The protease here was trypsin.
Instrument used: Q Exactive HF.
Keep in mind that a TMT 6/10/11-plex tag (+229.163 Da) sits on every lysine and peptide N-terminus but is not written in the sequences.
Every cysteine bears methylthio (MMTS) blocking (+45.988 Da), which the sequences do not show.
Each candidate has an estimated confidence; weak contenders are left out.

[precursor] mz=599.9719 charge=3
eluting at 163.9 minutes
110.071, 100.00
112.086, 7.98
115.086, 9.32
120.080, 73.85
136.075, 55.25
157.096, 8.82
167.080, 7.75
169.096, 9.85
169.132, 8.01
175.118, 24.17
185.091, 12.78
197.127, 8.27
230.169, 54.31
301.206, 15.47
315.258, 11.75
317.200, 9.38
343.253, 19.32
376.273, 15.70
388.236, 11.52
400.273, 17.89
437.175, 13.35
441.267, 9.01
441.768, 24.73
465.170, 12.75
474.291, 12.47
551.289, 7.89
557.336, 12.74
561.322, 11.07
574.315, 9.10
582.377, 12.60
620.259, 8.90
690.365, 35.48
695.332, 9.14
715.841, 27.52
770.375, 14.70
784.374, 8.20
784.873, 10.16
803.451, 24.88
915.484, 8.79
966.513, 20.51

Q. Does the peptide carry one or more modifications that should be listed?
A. No, none to report.

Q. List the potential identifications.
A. LMSELYHPDDHVL 0.99

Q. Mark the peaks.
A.
y6	695.332
b1 +L	343.253
b2 +M	474.291
b3 +S	561.322
b4 +E	690.365
b5 +L	803.451
b6 +Y	966.513
b10^2	715.841
b11^2 +H	784.374
a1	315.258
internal HPDD	465.170
immonium H	110.071
immonium Y	136.075
intact tag	230.169
b11^2+i	784.873

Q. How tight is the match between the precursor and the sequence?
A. The theoretical m/z is 599.9729, which gives an error of -1.7 ppm.

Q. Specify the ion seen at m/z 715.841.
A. The signal at m/z 715.841 is annotated b10^2: the first 10 residues (LMSELYHPDD), charge 2+.

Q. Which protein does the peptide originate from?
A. Translation initiation factor eIF2B subunit beta (Eif2b2, Q99LD9, Mus musculus), residues 339 to 351; it is shared, with other genes numbering 1.